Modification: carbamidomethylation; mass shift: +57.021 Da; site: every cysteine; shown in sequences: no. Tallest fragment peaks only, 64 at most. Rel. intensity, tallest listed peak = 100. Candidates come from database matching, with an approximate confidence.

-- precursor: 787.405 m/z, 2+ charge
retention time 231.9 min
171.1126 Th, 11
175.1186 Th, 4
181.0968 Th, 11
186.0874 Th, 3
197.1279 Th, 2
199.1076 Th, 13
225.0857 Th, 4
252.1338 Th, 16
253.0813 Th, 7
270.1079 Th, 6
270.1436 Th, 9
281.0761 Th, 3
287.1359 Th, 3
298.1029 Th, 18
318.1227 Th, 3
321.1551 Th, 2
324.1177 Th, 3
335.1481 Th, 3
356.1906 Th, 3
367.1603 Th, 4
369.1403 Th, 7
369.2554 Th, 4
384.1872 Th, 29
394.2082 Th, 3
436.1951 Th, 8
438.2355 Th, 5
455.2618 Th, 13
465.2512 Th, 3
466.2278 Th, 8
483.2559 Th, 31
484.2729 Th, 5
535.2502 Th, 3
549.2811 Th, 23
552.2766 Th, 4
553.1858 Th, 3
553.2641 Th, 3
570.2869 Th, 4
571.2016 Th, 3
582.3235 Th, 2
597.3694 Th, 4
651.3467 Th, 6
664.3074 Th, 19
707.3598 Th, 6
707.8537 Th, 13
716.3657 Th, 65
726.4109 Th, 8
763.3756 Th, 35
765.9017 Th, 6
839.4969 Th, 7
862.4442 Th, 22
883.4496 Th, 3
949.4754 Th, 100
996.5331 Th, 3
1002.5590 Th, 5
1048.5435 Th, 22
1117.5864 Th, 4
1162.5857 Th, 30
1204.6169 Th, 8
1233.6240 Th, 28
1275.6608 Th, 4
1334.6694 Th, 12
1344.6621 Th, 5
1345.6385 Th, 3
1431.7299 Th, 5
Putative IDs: {"[+43.0058]-VPTANVSVVDLTCR": 0.99}
Modified residues: carbamylation on the N-terminus
Monoisotopic mass: 1572.7930 Da
Bond coverage: 13 of 13
Source protein: Glyceraldehyde-3-phosphate dehydrogenase (GAPDH, P04406)
Position in protein: 235-248
Species: Homo sapiens
Order not shown by the fragments: none
What each peak is:
| m/z | ion |
|---|---|
| 949.4754 | y8 |
| 716.3657 | y13²⁺ |
| 763.3756 | y6 |
| 483.2559 | PTANV internal |
| 1162.5857 | y10 |
| 384.1872 | PTAN internal |
| 1233.6240 | y11 |
| 549.2811 | y4 |
| 1048.5435 | y9 |
| 862.4442 | y7 |
| 664.3074 | y5 |
| 252.1338 | PTA-H2O internal |
| 707.8537 | y13-NH3²⁺ |
| 199.1076 | PT internal |
| 1334.6694 | y12 |
| 181.0968 | PT-H2O internal |
| 171.1126 | PT-CO internal |
| 270.1436 | PTA internal |
| 436.1951 | y3 |
| 707.3598 | y13-H2O²⁺ |
| 1431.7299 | y13 |
| 570.2869 | PTANVS internal |
| 175.1186 | y1 |
| 335.1481 | y2 |
| 394.2082 | b4-H2O |
| 186.0874 | AN internal |
| 318.1227 | y2-NH3 |
| 287.1359 | TAN internal |

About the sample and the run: Sample organism: Homo sapiens. Recorded for this sample: strain: U2OS; material: whole cell lysate; method: SILAC (light vs heavy arginine), Q Exactive Top10 DDA. The enzyme used for digestion was trypsin. Acquired with HCD fragmentation.